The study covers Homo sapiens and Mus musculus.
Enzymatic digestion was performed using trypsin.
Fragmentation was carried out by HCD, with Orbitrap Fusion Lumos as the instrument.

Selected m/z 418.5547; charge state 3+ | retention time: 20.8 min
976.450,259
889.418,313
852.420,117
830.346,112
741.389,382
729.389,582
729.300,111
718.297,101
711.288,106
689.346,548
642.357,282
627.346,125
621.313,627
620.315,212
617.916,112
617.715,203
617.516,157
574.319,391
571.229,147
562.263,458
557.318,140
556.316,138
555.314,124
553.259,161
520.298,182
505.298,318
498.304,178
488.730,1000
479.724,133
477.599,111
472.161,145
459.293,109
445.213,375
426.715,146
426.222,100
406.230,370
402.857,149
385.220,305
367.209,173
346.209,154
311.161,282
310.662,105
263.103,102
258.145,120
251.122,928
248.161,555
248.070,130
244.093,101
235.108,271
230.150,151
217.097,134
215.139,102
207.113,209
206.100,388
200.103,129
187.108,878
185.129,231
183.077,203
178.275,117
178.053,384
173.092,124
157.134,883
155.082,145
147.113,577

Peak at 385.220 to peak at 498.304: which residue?
For a gap of 113.084, the match is leucine or isoleucine (L/I), with residue mass 113.084.

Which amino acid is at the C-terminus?
That is lysine (K).

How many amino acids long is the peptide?
Length: 11 residues.

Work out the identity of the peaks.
{"147.113": "y1+", "248.161": "y2+", "385.220": "y3+", "498.304": "y4+", "627.346": "y5+", "741.389": "y6+", "185.129": "b2+", "230.150": "y2-H2O+", "367.209": "y3-H2O+", "426.222": "y7-H2O++", "426.715": "y7-NH3++", "157.134": "a2+"}

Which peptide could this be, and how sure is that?
ALEAQNEIHTK [0.99]
Probably mixed in: MFSC(cam)SHVSATK, charge 3, m/z 418.86; its peaks: y4+ 406.230, y5+ 505.298, y6+ 642.357, y7+ 729.389, y8+ 889.418, y9+ 976.450